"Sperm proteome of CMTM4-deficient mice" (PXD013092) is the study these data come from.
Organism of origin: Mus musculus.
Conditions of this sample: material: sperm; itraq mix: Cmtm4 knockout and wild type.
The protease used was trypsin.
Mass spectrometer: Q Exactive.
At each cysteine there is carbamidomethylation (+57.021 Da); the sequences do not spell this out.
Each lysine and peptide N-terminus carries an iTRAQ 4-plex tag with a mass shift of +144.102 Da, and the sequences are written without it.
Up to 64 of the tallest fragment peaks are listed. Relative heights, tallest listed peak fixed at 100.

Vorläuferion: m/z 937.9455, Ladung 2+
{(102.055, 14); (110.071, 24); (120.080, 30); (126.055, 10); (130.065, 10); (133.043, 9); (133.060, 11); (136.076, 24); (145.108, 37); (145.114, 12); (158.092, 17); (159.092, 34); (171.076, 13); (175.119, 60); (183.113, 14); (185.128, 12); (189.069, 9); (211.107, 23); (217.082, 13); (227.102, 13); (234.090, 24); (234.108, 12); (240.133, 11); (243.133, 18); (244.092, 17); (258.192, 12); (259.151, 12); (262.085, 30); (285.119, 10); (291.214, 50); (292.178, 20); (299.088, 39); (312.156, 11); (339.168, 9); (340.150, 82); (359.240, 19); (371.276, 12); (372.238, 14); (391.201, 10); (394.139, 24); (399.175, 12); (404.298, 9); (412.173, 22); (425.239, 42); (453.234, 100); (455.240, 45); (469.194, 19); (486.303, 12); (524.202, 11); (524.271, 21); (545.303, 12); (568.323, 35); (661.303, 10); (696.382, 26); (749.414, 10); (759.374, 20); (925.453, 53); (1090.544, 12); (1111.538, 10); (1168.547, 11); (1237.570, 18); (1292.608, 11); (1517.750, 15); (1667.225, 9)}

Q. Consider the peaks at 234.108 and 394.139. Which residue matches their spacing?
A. It works out to 160.031, which fits cysteine (C) with carbamidomethylation (residue mass 160.031).

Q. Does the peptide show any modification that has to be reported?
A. None to report.

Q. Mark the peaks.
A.
120.08 F immonium
133.04 C(cam) immonium
133.06 y1
136.08 Y immonium
145.11 tag ion
159.09 W immonium
217.08 y2-NH3
234.11 y2
292.18 b1
394.14 y3
455.24 b2
568.32 b3
696.38 b4
925.45 b7
1111.54 b8
1168.55 b9
1237.57 b10-H2O

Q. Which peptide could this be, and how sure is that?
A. FYIQGGDWGSLICTN, very strong